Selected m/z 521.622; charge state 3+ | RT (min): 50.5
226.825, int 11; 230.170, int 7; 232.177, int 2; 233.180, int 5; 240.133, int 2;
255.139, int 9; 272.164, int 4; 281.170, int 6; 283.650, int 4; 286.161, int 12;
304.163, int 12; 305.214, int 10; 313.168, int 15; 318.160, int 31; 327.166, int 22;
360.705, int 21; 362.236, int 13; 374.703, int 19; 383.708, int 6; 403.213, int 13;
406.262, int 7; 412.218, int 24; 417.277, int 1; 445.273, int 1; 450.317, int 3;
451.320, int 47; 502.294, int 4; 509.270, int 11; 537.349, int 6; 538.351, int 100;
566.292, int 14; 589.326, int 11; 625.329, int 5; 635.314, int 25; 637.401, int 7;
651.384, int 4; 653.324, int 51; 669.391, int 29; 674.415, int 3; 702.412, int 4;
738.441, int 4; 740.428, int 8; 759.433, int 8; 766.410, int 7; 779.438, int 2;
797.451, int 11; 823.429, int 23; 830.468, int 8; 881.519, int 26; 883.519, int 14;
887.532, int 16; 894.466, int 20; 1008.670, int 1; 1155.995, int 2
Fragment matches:
mz,ion
538.351,y2
653.324,b4
451.320,y1
669.391,y3
635.314,b4-H2O
823.429,b6
894.466,b7
566.292,b3
362.236,b1
509.270,b2
797.451,y5
589.326,b4-CH4SO
305.214,whole tag
759.433,b6-CH4SO
740.428,y4
830.468,b7-CH4SO
766.410,b5
625.329,a4
651.384,y3-H2O
502.294,b3-CH4SO
702.412,b5-CH4SO
779.438,y5-H2O
445.273,b2-CH4SO
Call: [+304.2071]-GM[+15.9949]GSLGAMSK[+304.2071]
Probability: 0.99
Mods: a TMTpro tag on the N-terminus, oxidation on M2 and a TMTpro tag on K10 | Theoretical neutral mass: 1561.8453 Da | Share of listed intensity explained: 57% | Cleavages seen: 9 of 9 | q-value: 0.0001 | From protein: Inosine-5'-monophosphate dehydrogenase (guaB, Q6MLD1) | Organism: Bdellovibrio bacteriovorus | Order not fixed by the main ion series: none

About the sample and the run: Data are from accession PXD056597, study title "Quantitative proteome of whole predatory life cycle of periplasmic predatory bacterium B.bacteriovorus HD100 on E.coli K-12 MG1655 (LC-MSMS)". Species of origin: Bdellovibrio bacteriovorus HD100. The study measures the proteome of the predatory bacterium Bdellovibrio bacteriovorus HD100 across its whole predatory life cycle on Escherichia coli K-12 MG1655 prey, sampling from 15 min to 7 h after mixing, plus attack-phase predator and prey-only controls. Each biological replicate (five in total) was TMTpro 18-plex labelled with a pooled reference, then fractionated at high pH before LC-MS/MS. The sample: strain: HD100 and K-12 MG1655; material: cell pellet; genotype: wild type; medium: Ca/HEPES buffer. Protease used: trypsin. Measurements were performed with Orbitrap Fusion Lumos as the instrument.